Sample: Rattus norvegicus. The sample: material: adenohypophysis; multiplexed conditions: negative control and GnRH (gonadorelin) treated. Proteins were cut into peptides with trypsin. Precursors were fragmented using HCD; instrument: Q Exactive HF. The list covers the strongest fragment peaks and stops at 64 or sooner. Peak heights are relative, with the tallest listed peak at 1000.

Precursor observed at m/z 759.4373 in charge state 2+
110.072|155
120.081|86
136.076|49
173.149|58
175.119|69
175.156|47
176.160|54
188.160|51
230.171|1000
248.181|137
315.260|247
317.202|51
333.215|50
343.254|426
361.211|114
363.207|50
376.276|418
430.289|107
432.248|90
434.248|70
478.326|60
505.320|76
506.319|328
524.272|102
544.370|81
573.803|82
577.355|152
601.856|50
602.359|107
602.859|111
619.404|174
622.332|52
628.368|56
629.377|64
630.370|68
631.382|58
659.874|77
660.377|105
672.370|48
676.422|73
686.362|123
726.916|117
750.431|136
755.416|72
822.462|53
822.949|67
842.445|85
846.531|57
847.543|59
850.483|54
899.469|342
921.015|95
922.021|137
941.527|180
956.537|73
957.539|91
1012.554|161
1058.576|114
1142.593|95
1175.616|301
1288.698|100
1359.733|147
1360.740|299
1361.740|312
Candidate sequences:
  [+229.1629]-IYIGSSYEK[+229.1629] | secure
Modified residues: a TMT 6/10/11-plex tag on the N-terminus and a TMT 6/10/11-plex tag on K9 | Elemental formula: C65[13C]8H114N12[15N]2O20 | Mass error: +3.8 ppm | Share of listed intensity explained: 48%
Peak annotations:
  136.08 imm(Y)
  230.17 cleaved tag
  315.26 a1
  343.25 b1
  376.28 y1
  478.33 a2
  505.32 y2
  506.32 b2
  619.40 b3
  676.42 b4
  750.43 parent-H2O 2+
  755.42 y4
  842.45 y5
  850.48 b6
  899.47 y6
  1012.55 y7
  1142.59 b8
  1175.62 y8